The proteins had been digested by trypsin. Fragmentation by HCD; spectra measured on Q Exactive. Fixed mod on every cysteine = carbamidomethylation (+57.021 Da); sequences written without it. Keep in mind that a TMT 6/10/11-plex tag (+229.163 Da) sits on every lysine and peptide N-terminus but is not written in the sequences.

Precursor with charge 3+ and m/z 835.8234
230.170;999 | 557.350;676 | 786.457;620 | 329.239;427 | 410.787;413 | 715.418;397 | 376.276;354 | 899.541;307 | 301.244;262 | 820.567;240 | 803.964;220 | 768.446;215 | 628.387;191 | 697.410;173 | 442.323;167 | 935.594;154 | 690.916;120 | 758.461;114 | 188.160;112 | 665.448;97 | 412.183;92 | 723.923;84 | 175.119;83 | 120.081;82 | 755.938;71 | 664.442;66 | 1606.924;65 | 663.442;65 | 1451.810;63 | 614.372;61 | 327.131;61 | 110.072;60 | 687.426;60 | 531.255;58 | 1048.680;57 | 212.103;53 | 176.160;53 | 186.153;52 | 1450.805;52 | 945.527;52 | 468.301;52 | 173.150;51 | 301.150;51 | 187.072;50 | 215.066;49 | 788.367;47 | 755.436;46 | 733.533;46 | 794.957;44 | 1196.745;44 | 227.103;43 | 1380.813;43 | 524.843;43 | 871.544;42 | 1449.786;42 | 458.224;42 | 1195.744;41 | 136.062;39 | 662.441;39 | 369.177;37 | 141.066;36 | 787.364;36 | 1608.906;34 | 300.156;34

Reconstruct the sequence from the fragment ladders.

With m/z 835.8234 and charge 3+, the precursor has a neutral mass of 2504.448 Da.

y ladder as read from the C-terminus, with water plus a proton (19.018) as the base:
y1 376.276: +357.258 = K(+229.16)
y2 733.533: +357.257 = K(+229.16)
y3 820.567: +87.034 = S
y4 935.594: +115.027 = D
y5 1048.680: +113.086 = L/I
y6 1195.744: +147.064 = F
y? 1606.924: +411.180 = an unassigned stretch
Spacing between the final y ion and MH+: 898.53 = an unassigned stretch

b series, N-terminal residue first, counted from a proton (1.007):
b1 329.239: +328.232 = V with the terminal +229.16
b2 442.323: +113.084 = L/I
b3 557.350: +115.027 = a gap consistent with D
b4 628.387: +71.037 = A
b5 715.418: +87.031 = S
b6 786.457: +71.039 = A
b7 899.541: +113.084 = L/I

Together the steps give VL<115.027>ASAL<411.180>FLDSKK, with each open stretch written as its mass. I and L are not distinguished.

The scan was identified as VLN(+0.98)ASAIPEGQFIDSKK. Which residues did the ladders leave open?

N(+0.98) accounts for the 115.027 gap (calc. 115.027).
PEGQ accounts for the 411.180 gap (calc. 411.175).
Total: 2504.446 Da calculated, 2504.448 Da from the precursor.

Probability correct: 99%
Annotated peaks: 376.276 -> y1 | 733.533 -> y2 | 820.567 -> y3 | 410.787 -> y3++ | 935.594 -> y4 | 468.301 -> y4++ | 1048.680 -> y5 | 524.843 -> y5++ | 1195.744 -> y6 | 690.916 -> y8++ | 755.436 -> y9++ | 1606.924 -> y10 | 803.964 -> y10++ | 329.239 -> b1 | 442.323 -> b2 | 557.350 -> b3 | 628.387 -> b4 | 715.418 -> b5 | 786.457 -> b6 | 899.541 -> b7 | 794.957 -> y10-H2O++ | 697.410 -> b5-H2O | 768.446 -> b6-H2O | 301.244 -> a1 | 687.426 -> a5 | 758.461 -> a6 | 871.544 -> a7 | 187.072 -> internal-N(+0.98)A | 227.103 -> internal-PE | 300.156 -> internal-LN(+0.98)A | 412.183 -> internal-PEGQ | 120.081 -> immonium F | 230.170 -> intact tag | 755.938 -> y9++ M+1 | 1196.745 -> y6 M+1